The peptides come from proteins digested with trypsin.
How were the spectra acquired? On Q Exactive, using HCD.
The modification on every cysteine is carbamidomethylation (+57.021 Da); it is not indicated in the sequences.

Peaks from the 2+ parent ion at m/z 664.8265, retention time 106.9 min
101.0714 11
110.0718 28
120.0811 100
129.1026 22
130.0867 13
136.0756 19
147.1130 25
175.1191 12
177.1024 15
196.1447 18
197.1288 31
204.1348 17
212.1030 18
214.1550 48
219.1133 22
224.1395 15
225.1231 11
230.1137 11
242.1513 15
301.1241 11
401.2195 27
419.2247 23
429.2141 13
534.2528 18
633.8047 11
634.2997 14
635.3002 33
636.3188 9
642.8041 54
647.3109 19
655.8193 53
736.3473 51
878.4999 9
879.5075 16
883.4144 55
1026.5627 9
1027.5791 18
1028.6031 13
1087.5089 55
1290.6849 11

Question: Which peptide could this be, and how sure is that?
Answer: QLGFFTTDSQGK - firm, 99%

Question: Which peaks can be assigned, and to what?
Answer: y1 (147.1130) | y2 (204.1348) | y4 (419.2247) | y5 (534.2528) | y6 (635.3002) | y7 (736.3473) | y8 (883.4144) | y10 (1087.5089) | b2 (242.1513) | y1-H2O (129.1026) | y1-NH3 (130.0867) | y4-H2O (401.2195) | b2-H2O (224.1395) | b2-NH3 (225.1231) | b4-NH3 (429.2141) | a1 (101.0714) | a2 (214.1550) | p-H2O²⁺ (655.8193) | immonium F (120.0811)